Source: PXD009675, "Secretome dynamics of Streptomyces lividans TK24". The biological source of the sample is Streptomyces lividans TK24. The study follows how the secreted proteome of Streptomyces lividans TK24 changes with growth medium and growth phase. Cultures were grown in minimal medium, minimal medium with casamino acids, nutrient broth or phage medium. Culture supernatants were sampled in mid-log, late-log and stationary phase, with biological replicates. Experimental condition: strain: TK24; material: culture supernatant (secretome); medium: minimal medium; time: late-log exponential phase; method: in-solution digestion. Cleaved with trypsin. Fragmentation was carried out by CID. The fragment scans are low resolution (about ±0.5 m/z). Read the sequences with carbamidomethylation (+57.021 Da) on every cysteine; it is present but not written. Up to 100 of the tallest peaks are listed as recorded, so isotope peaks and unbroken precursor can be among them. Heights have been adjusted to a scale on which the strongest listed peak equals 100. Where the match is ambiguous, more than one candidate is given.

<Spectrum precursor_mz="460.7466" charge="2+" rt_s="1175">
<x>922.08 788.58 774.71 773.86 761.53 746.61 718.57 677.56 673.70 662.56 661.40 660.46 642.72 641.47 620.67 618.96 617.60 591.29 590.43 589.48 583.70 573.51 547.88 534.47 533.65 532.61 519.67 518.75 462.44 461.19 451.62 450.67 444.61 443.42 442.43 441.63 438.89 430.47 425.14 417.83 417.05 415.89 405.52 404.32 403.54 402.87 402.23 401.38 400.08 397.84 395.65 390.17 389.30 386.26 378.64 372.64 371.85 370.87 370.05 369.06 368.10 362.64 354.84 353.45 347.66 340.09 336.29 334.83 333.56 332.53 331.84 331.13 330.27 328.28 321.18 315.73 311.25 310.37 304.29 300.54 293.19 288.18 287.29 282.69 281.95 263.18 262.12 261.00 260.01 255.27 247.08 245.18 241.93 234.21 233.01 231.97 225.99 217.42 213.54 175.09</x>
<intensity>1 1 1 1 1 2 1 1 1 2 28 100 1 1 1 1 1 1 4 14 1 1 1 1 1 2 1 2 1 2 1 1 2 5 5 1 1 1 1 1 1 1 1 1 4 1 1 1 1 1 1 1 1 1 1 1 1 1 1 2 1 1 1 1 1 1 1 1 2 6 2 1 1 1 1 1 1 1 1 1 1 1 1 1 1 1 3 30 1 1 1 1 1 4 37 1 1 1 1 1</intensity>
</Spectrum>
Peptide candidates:
  FIAGEVER | 0.99
Modifications: none | Monoisotopic mass: 919.4763 Da | Precursor error: +2.5 ppm | Backbone bonds with an ion: 4 of 7 | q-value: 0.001 | Taxon: Streptomyces lividans | Precursor neutral mass: 919.479 Da | Residues the ladder does not order: F1-I2, V6-R8
Matched peaks:
b3 332.53
y3 403.54
b5 518.75
b5 M+1 519.67
y4 532.61
y4 M+1 533.65
y5 589.48
y5 M+1 590.43
y6 660.46
y6 M+1 661.40